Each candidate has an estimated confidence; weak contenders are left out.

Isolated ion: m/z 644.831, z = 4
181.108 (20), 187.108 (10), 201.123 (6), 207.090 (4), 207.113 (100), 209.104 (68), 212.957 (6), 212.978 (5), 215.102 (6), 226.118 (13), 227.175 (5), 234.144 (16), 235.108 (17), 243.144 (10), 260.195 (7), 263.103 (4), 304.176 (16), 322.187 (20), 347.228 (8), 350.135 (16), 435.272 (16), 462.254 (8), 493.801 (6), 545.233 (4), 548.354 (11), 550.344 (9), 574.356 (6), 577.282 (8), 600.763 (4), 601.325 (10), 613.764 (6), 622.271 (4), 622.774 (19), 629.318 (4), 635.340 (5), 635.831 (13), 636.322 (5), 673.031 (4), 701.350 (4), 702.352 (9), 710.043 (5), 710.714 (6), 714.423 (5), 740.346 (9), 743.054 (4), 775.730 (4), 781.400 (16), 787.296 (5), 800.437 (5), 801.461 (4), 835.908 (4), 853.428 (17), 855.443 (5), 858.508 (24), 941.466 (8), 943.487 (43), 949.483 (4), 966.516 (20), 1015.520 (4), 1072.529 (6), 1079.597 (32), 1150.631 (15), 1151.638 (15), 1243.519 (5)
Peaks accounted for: y2 +LK (260.20), y6 (574.36), y10 (858.51), y11++ +K (493.80), y12++ +L (550.34), y19++ (943.49), y19+++ (629.32), y21+++ +NK (710.04), y22+++ +V (743.05), y23+++ +D (781.40), b2 +SF (235.11), b3 +D (350.14), b5-H2O (545.23), a2 (207.11), int. KGG (243.14)
Likeliest peptide: SFDVNKPGC[Propionamide]EVDDLKGGVAGGSILK (confidence 90%)
Modifications: propionamide on C9
Bonds covered: 9 of 24
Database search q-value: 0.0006
Protein: Eukaryotic translation initiation factor 2 subunit 3 (EIF2S3, Q2KHU8)
Organism: Bos taurus
Probably co-isolated: HALIIYDDLSK/2 at m/z 644.35, with b2 (209.10), y2 (234.14), b3 (322.19), y3 (347.23), b4 (435.27), y4 (462.25), b5 (548.35), y5 (577.28), y6 (740.35), y7 (853.43), b8 (941.47), y8 (966.52), y9 (1079.60), y10 (1150.63)

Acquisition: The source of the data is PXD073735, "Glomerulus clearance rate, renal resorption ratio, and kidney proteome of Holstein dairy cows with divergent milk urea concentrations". Taxon: Bos taurus. Recorded for this sample: strain: German Holstein; material: kidney cortex and medulla; medium: total mixed ration, 15% crude protein. Enzymatic digestion was performed using trypsin. The experiment used Q Exactive HF as its mass spectrometer.